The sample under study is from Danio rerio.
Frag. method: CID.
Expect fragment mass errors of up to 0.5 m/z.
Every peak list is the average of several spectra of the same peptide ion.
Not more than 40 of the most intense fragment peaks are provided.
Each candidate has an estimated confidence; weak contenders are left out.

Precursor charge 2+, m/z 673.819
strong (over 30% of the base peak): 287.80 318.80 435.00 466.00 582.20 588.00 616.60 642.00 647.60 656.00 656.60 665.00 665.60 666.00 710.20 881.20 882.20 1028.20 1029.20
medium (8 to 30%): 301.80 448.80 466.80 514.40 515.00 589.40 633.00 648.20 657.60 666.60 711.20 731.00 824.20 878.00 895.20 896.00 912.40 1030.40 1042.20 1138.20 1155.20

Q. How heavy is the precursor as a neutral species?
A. 1345.623 Da, i.e. (m/z − 1.00728) × 2.

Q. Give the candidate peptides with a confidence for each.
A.
1) NGFM[Oxidation]GNQFFLR [0.99]

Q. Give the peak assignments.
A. 287.80 -> y2 | 435.00 -> y3 | 582.20 -> y4 | 710.20 -> y5 | 824.20 -> y6 | 881.20 -> y7 | 1028.20 -> y8 | 514.40 -> y8(2+) | 588.00 -> y9(2+) | 616.60 -> y10(2+) | 318.80 -> b3 | 466.00 -> b4 | 301.80 -> b3-NH3 | 448.80 -> b4-NH3 | 895.20 -> b8-NH3 | 1042.20 -> b9-NH3 | 1155.20 -> b10-NH3 | 665.00 -> p-H2O(2+) | 711.20 -> y5 isotope | 882.20 -> y7 isotope | 1029.20 -> y8 isotope